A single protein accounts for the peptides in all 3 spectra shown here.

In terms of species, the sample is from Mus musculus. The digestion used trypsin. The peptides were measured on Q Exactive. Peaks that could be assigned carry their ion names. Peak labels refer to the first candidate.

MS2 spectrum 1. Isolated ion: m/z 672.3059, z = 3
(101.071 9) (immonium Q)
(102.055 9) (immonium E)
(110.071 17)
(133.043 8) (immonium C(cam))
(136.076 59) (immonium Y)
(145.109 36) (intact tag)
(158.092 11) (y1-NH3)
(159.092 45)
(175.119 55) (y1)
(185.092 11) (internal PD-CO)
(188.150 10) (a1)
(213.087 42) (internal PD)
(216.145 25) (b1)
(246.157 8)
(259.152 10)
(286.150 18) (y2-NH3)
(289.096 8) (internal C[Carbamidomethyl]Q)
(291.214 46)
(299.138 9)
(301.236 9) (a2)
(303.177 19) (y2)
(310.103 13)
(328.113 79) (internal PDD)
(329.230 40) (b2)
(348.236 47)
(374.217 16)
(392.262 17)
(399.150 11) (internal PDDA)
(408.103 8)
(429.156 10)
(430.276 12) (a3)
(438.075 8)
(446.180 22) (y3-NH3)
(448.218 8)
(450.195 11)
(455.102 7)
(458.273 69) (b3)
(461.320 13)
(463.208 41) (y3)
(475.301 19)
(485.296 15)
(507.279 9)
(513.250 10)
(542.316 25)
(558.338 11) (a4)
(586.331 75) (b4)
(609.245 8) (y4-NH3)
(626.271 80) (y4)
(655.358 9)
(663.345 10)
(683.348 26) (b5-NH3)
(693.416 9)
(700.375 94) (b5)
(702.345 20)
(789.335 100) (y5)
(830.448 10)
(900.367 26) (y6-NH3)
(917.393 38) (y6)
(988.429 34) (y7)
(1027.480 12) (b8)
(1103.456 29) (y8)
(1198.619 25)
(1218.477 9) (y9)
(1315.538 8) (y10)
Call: [iTRAQ4plex]-ALEQNPDDAQYYC[Carbamidomethyl]QR
Confidence in the match: very high, 99%

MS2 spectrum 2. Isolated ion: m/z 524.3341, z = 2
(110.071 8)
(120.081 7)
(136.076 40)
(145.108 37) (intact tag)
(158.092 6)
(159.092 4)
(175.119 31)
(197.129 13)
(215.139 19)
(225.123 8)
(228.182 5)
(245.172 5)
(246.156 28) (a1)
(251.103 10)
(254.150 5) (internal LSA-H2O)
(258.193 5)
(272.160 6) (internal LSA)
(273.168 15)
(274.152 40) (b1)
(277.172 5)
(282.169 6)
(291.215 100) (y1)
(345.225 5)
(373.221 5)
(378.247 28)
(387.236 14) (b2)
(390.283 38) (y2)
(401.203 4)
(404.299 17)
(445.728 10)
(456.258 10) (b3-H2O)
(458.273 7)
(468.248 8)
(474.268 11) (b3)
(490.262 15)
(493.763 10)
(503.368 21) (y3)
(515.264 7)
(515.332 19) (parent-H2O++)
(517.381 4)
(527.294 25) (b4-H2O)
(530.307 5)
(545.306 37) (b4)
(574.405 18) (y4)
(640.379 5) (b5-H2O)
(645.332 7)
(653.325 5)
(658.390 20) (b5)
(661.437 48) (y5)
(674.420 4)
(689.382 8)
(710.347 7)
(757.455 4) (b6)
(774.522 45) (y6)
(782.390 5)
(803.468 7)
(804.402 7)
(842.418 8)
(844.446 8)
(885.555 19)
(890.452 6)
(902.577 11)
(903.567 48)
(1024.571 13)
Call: [iTRAQ4plex]-ELSALVK[iTRAQ4plex]
Confidence in the match: very high, 99%

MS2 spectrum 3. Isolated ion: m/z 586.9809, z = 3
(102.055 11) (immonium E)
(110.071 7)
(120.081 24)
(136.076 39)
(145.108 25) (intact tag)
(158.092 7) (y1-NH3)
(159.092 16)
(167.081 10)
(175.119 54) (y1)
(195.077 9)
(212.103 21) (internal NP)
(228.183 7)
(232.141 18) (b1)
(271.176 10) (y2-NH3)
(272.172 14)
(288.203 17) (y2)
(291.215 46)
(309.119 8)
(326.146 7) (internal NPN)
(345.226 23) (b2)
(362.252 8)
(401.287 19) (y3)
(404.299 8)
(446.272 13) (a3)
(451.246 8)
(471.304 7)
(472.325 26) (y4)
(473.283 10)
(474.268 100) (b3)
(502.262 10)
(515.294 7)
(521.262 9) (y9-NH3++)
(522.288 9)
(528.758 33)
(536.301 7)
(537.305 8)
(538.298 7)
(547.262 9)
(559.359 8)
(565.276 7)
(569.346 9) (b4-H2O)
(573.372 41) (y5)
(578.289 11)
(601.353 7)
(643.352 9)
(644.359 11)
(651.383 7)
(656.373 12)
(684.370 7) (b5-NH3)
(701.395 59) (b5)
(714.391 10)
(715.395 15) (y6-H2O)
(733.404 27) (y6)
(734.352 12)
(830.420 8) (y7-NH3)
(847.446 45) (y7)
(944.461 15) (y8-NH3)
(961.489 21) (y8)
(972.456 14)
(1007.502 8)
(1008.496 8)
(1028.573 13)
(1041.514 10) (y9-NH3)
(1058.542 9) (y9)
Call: [iTRAQ4plex]-SLELNPNNC[Carbamidomethyl]TALLR
Confidence in the match: very high, 99%

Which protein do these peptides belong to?
Protein SGT1 homolog (Sugt1, Q9CX34).

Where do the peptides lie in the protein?
ALEQNPDDAQYYCQR (37-51), SLELNPNNCTALLR (71-84), ELSALVK (176-182).

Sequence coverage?
36 of the 336 residues, or 11%.